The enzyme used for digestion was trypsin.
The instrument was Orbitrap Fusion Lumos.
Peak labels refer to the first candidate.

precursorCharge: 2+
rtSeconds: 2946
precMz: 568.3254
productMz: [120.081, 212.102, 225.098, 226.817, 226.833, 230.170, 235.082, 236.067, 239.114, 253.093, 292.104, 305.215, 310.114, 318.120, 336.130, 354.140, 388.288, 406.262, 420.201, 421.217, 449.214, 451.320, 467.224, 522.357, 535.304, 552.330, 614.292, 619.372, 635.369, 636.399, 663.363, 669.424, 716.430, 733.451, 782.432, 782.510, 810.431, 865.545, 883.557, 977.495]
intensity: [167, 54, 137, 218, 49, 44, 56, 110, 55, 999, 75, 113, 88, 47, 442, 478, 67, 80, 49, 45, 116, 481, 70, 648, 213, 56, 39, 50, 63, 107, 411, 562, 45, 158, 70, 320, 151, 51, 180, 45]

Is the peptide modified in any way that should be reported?
Yes, record a TMTpro tag on K7.

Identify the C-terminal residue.
Lysine, K.

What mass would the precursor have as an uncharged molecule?
Computed: 1134.636 Da. Method: (m/z − 1.00728) × 2.

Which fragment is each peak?
451.320 -> y1 | 522.357 -> y2 | 669.424 -> y3 | 782.510 -> y4 | 883.557 -> y5 | 253.093 -> b2 | 354.140 -> b3 | 467.224 -> b4 | 614.292 -> b5 | 865.545 -> y5-H2O | 235.082 -> b2-H2O | 336.130 -> b3-H2O | 449.214 -> b4-H2O | 225.098 -> a2 | 239.114 -> internal HT | 120.081 -> F immonium | 305.215 -> cleaved tag

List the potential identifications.
DHTLFAK[+304.2071]
ID confidence: secure, 99%
Other possibilities: -

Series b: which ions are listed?
b2, b3, b4 and b5.

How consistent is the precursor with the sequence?
Computed m/z 568.3252, giving +0.4 ppm error.